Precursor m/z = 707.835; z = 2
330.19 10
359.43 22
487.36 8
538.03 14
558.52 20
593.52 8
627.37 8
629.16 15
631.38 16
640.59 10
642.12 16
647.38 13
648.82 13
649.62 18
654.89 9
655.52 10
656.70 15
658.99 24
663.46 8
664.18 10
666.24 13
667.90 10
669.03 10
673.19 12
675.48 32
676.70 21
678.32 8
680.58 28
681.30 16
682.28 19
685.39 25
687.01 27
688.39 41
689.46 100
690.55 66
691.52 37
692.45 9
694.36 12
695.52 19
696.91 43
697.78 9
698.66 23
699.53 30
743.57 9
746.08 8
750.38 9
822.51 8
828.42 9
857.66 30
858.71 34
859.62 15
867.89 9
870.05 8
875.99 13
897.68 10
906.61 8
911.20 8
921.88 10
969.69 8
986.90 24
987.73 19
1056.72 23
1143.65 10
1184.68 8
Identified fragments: 359.43 -> y3 +SPR; 487.36 -> y4 +Q; 558.52 -> y5 +A; 743.57 -> y8 +GGA; 858.71 -> y9 +D; 857.66 -> b9; 1056.72 -> b11 +AQ; 1143.65 -> b12 +S; 969.69 -> y10-NH3; 655.52 -> b6-NH3; 859.62 -> y9 13C
Putative peptide: DDVVQDGGAAQSPR
Probability correct: 0.99
Runners-up: -
Bonds covered: 6 of 13
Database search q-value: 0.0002
Stretches of unproven order: D1-Q5, G7-A9, P13-R14

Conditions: The specimen is from Selaginella moellendorffii. The sample: run type: fraction series; material: green tissue; extract: native protein extract, size exclusion chromatography; fraction: SEC fraction 03. The protein sample was treated with trypsin for digestion. The data come from Orbitrap Fusion Lumos. Fragment m/z values are accurate only to about 0.5.